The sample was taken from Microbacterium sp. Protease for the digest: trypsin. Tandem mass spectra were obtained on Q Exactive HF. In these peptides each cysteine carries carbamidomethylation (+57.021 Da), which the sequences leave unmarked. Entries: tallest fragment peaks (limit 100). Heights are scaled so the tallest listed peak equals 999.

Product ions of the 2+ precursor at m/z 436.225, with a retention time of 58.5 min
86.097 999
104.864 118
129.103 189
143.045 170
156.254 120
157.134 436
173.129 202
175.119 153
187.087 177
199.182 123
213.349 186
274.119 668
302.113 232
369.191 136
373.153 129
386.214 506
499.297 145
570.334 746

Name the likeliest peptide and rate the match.
DWAIPNR
Certainty: near certain, 99%
Not ruled out: -

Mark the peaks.
- y(1), 175.119
- y(3), 386.214
- y(4), 499.297
- y(5), 570.334
- b(2), 302.113
- b(3), 373.153
- y(3)-NH3, 369.191
- a(2), 274.119
- imm L/I, 86.097

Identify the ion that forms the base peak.
Peak at m/z 86.097, assigned imm L/I: the immonium ion of leucine or isoleucine.

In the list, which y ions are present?
y1, y3, y4 and y5.

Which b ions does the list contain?
b2 and b3.

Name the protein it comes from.
Nucleotidyltransferase (NMQ05_03180, A0ACD4B7N9, Microbacterium maritypicum), residues 141 to 147.